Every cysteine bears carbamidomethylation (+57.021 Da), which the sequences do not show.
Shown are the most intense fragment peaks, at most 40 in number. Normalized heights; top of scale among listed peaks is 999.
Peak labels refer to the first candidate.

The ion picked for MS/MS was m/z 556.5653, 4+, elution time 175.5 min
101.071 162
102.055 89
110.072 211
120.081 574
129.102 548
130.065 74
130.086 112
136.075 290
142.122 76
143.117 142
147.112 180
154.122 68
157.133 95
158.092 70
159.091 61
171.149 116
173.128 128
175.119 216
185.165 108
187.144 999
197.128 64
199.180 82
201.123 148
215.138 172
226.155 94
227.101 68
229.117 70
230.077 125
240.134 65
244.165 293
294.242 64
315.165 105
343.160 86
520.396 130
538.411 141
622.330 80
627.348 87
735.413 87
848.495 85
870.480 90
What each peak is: a2 (187.144) | imm. F (120.081) | y1-H2O (129.102) | y2 (244.165) | imm. H (110.072) | y1 (147.112) | b2 (215.138) | internal-DL-CO (201.123) | internal-GGD (230.077) | y1-NH3 (130.086) | y2-H2O (226.155) | y7 (870.480) | imm. E (102.055) | internal-IGGD (343.160) | internal-DL (229.117) | b2-H2O (197.128)
Proposed sequence: TIGGDLVEKVDLIDKFVHPK
How sure: weak
Neutral mass: 2222.232 Da

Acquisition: Organism of origin: Homo sapiens. Conditions of this sample: material: peripheral blood mononuclear cells; treatment: inflammatory stimulation plus dexamethasone; extract: cytoplasmic proteins. The peptides come from proteins digested with trypsin. Peptide fragmentation: HCD.